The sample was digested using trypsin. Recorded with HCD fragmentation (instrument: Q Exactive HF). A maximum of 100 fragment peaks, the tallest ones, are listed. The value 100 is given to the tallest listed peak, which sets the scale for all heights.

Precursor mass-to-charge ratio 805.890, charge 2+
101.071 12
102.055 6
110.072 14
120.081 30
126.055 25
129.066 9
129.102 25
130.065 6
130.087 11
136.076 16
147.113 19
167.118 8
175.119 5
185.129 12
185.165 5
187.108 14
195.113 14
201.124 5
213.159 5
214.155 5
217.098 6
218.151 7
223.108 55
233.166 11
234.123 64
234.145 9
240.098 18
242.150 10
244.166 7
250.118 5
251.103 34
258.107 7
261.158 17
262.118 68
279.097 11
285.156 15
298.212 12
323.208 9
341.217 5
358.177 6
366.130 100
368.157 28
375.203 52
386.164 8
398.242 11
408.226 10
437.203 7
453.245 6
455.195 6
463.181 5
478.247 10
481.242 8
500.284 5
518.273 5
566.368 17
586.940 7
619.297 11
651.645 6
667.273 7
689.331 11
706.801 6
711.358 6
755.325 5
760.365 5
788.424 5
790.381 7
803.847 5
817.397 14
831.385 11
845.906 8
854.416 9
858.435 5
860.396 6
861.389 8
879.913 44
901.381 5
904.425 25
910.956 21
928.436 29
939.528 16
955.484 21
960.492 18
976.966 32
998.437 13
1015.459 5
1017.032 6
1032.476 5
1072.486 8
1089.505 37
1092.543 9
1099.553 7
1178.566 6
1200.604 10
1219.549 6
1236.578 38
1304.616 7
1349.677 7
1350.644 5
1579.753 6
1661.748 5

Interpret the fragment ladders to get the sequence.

From precursor m/z 805.890 and charge 2+, the neutral mass comes to 1609.765 Da.

y series (read from the C-terminus; start 19.018, water plus a proton):
y1 147.113: +128.095 = K
y2 218.151: +71.038 = A
y4 518.273: +300.122 = a mass that would fit H + Y, or N + W
y6 689.331: +171.058 = a mass that would fit G + N
y7 760.365: +71.034 = A
y8 817.397: +57.032 = G
y9 904.425: +87.028 = S
y10 1032.476: +128.051 = Q
y11 1089.505: +57.029 = G
y12 1236.578: +147.073 = F
y13 1349.677: +113.099 = L/I
What remains between the final y ion and the whole peptide (MH+)? 261.10 = a mass that would fit C(+57.02) + T, or F + N, or M(+15.99) + N

The b-ion series, read from the N-terminus, with a start of 1.007 (one proton):
b2 262.118: +261.111 = a mass that would fit F + N
b3 375.203: +113.085 = L/I

Sequence with mass gaps: {261.111}LFGQSGA{171.058}{300.122}AK. I and L are not distinguished.

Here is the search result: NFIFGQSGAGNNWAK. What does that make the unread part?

- NF: calculated 261.111, observed 261.111
- GN: calculated 171.064, observed 171.058
- NW: calculated 300.122, observed 300.122
Its calculated mass is 1609.764 Da, and the precursor gives 1609.765.

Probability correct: 99%
Peak identities: b2 = 262.118 | a2 = 234.123 | b3 = 375.203 | y12 = 1236.578 | y11 = 1089.505 | Imm-F = 120.081 | y9 = 904.425 | y1-H2O = 129.102 | y1 = 147.113 | y8 = 817.397 | Imm-Q = 101.071 | y1-NH3 = 130.087 | y6 = 689.331 | FIF internal = 408.226 | y11-NH3 = 1072.486 | y13 = 1349.677 | y2 = 218.151 | b3-NH3 = 358.177 | y12-NH3 = 1219.549 | y10 = 1032.476 | y7 = 760.365 | y4 = 518.273 | y10-NH3 = 1015.459 | y2-NH3 = 201.124